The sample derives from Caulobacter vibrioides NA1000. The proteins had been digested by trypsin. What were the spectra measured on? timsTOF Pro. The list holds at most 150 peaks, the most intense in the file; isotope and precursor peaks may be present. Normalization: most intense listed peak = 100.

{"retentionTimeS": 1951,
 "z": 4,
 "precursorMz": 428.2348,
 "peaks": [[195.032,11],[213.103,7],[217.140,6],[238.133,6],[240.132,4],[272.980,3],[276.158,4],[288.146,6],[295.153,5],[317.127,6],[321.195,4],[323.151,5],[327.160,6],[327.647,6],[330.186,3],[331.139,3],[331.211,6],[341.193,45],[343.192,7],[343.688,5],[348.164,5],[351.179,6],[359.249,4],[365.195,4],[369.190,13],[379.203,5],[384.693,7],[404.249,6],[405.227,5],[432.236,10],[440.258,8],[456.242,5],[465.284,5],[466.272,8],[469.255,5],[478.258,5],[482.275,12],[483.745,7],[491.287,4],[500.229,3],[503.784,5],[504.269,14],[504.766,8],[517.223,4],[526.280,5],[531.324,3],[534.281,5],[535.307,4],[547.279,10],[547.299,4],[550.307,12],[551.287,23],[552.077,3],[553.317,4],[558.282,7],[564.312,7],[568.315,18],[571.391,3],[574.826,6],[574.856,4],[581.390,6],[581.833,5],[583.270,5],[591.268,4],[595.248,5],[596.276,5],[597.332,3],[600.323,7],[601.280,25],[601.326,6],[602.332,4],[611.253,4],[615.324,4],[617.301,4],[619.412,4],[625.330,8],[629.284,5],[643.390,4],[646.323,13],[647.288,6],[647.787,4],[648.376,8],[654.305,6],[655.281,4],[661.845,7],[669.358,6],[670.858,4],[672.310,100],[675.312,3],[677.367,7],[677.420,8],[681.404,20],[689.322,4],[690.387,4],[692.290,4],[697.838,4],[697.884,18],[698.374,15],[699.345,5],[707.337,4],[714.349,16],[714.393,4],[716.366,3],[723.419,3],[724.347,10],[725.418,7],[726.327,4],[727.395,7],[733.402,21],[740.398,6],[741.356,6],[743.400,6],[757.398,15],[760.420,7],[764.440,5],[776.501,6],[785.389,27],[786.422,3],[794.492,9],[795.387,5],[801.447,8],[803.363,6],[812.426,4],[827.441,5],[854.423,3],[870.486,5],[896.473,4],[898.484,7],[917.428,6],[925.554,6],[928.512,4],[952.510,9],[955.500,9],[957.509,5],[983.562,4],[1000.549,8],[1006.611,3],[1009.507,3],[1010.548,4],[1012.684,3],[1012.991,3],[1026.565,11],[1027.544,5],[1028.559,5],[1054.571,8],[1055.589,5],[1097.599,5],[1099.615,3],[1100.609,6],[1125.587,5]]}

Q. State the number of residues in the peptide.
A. Peptide length = 15 residues.

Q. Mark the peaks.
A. 341.193 y(3)+; 440.258 y(4)+; 568.315 y(5)+; 681.404 y(6)+; 794.492 y(7)+; 503.784 y(9)++; 581.833 y(10)++; 697.884 y(12)++; 733.402 y(13)++; 551.287 y(5)-NH3+; 1125.587 b(10)-NH3+; 217.140 a(2)+

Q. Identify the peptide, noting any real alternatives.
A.
1. LMATMRPDLIQVHGK (high, 99%)

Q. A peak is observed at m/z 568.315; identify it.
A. m/z 568.315: y(5)+, the last 5 residues (QVHGK), charge 1+.

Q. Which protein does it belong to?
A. N-(5'-phosphoribosyl)anthranilate isomerase (trpF, P12289), residues 76 to 90.

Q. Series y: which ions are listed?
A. y3, y4, y5, y6, y7, y9, y10, y12 and y13.